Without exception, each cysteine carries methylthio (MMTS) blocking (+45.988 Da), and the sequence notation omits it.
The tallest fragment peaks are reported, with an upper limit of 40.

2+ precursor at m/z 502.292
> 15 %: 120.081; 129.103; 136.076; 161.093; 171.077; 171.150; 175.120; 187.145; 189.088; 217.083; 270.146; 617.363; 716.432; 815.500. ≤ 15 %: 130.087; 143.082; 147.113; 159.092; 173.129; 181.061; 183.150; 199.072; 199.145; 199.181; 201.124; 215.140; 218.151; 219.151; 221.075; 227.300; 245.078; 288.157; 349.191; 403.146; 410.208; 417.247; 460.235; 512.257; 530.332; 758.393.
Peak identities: [(175.12, "y1 +R"), (417.25, "y3 +IE"), (530.33, "y4 +L"), (617.36, "y5 +S"), (716.43, "y6 +V"), (815.50, "y7 +V"), (189.09, "b2 +ST"), (288.16, "b3 +V"), (171.08, "b2-H2O"), (270.15, "b3-H2O"), (161.09, "a2"), (171.15, "internal VV-CO"), (173.13, "internal TV-CO"), (199.15, "internal VV"), (201.12, "internal TV")]
Peptide: STVVSLIER - 0.99
Monoisotopic mass: 1002.5710 Da; Share of listed intensity explained: 63%; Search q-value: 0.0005; Order not fixed by the main ion series: S1-T2, I7-E8

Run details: Origin (species): Arabidopsis thaliana. Conditions of this sample: strain: Col-0; material: seedlings, 7-day-old; extract: streptavidin pull-down of biotinylated proteins, on-bead trypsin digest. The peptides come from proteins digested with trypsin. The spectra come from Orbitrap Exploris 480, and fragmentation was by HCD.